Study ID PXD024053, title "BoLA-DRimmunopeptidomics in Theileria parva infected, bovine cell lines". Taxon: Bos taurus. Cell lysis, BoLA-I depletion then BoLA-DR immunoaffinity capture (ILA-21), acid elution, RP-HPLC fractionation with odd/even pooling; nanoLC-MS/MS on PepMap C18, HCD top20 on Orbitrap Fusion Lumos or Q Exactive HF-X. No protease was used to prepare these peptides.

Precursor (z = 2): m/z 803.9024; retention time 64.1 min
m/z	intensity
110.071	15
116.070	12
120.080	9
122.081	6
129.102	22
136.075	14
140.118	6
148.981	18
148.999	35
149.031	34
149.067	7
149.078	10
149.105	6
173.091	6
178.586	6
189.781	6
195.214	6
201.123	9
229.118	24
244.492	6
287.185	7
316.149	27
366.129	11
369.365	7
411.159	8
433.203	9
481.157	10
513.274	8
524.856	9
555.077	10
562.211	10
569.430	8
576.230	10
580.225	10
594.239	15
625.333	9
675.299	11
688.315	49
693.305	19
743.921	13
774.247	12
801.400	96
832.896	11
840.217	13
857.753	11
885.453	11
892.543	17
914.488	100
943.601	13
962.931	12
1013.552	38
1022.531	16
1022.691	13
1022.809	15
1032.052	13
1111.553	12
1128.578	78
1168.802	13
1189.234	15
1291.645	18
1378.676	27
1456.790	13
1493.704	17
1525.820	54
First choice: IDSYDVIIRMNNGP (0.99)
Theoretical neutral mass: 1605.7821 Da
Precursor error: +5.1 ppm
Matched intensity: 52%
Backbone bonds with an ion: 10 of 13
Protein's organism: Bos taurus
Neutral mass: 1605.790 Da
Order taken from the database: R9-N12
Peak annotations:
mz,ion
116.070,y(1)
173.091,y(2)
688.315,y(6)
801.400,y(7)
914.488,y(8)
1013.552,y(9)
1128.578,y(10)
1291.645,y(11)
1378.676,y(12)
1493.704,y(13)
229.118,b(2)
316.149,b(3)
594.239,b(5)
693.305,b(6)
1111.553,y(10)-17
576.230,b(5)-18
675.299,b(6)-18
201.123,a(2)
366.129,int DSY
481.157,int DSYD
136.075,imm(Y)